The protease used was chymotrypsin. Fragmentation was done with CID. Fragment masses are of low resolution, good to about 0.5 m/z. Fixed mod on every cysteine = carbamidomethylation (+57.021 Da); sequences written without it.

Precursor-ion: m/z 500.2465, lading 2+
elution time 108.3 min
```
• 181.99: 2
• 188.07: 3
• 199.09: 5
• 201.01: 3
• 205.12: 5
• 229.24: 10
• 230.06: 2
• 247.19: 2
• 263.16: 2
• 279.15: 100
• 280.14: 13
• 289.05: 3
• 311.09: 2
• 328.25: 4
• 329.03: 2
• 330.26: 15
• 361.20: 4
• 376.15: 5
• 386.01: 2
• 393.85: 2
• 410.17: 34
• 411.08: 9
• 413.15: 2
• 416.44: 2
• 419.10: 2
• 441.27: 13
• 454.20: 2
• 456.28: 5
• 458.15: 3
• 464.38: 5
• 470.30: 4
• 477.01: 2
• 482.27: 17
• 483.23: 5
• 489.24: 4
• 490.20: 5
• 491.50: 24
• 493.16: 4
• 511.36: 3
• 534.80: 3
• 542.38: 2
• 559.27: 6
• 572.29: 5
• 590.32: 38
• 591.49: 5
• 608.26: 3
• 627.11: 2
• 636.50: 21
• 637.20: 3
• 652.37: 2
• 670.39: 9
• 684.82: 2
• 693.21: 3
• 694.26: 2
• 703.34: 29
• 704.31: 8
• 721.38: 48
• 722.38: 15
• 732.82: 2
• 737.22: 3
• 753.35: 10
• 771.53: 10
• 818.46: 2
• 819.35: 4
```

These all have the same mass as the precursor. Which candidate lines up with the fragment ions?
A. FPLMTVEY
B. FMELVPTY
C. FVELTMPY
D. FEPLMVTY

C.

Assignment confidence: high, 99%
Peak identities: {"y2": 279.15, "b6": 721.38, "b5": 590.32, "y3": 410.17, "b6-H2O": 703.34, "prec-H2O^2+": 491.50, "b6 iso1": 722.38, "b2-H2O": 229.24, "y6": 753.35, "y3 iso1": 411.08, "b6-H2O iso1": 704.31, "b3": 376.15, "b5 iso1": 591.49, "b5-H2O": 572.29, "b4": 489.24, "y4-H2O": 493.16, "y1": 181.99, "b7": 818.46, "b2": 247.19}